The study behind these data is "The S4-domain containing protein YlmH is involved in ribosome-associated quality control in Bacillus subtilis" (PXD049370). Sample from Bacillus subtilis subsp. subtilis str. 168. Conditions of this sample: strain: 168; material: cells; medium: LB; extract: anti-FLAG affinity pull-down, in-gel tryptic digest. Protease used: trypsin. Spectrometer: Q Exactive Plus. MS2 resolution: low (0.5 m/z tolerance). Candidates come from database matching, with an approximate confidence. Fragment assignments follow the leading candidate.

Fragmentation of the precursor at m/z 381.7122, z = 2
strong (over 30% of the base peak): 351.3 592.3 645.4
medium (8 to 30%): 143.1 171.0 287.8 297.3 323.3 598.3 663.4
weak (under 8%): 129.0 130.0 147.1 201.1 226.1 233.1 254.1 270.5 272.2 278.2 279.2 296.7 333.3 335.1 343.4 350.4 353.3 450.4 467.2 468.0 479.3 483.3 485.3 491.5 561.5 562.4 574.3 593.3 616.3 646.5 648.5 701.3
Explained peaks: y5 (592.3) | y6 (663.4) | b2 (171.0) | b6-H2O (598.3) | y6-H2O^2 (323.3) | y5-H2O^2 (287.8) | a2 (143.1) | y2 (278.2) | y1 (147.1) | y1-H2O (129.0) | y5-H2O (574.3) | y5 13C (593.3) | b6 (616.3) | y5^2 (296.7) | b3 (272.2) | b5-H2O (467.2) | b5 (485.3)
Rank 1: VATNVMK (98%)
Calculated monoisotopic mass: 761.4106 Da | Share of listed intensity explained: 60% | Bond coverage: 5 of 6 | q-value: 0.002